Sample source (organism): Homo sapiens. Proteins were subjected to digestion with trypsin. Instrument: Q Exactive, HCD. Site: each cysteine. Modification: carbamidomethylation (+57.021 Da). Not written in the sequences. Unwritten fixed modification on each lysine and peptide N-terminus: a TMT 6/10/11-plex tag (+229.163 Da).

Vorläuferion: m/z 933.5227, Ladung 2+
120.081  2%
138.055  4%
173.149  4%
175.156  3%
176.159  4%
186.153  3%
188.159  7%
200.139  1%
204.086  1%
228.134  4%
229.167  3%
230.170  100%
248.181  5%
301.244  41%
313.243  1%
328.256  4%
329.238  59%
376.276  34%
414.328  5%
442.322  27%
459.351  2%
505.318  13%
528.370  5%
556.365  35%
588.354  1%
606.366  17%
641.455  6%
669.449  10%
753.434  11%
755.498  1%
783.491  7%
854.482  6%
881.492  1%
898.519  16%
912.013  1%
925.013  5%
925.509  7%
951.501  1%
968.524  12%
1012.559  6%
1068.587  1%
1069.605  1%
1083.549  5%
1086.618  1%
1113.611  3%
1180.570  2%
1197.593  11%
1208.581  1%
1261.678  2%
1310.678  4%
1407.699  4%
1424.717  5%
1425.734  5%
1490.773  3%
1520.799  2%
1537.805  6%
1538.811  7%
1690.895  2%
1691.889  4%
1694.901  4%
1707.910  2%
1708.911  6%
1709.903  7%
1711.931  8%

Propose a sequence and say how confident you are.
VINLNDNTFTEK (prob. 99%)

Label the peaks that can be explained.
120.08: immonium F
200.14: internal-IN-CO
228.13: internal-IN
230.17: whole tag
301.24: a(1)
329.24: b(1)
376.28: y(1)
414.33: a(2)
442.32: b(2)
505.32: y(2)
528.37: a(3)
556.37: b(3)
588.35: y(3)-H2O
606.37: y(3)
641.46: a(4)
669.45: b(4)
753.43: y(4)
755.50: a(5)
783.49: b(5)
854.48: y(5)
881.49: b(6)-NH3
898.52: b(6)
925.01: p-NH3²⁺
925.51: p-NH3²⁺+i
951.50: y(6)-NH3
968.52: y(6)
1012.56: b(7)
1083.55: y(7)
1113.61: b(8)
1180.57: y(8)-NH3
1197.59: y(8)
1310.68: y(9)
1407.70: y(10)-NH3
1424.72: y(10)
1490.77: b(11)
1537.81: y(11)
1538.81: y(11)+i

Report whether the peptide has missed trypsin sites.
No site was missed.

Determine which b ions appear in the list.
b1, b2, b3, b4, b5, b6, b7, b8 and b11.

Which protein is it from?
Ran GTPase-activating protein 1 (RANGAP1, P46060), residues 240 to 251.

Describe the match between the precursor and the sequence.
The calculated m/z is 933.5223, so the error is +0.4 ppm.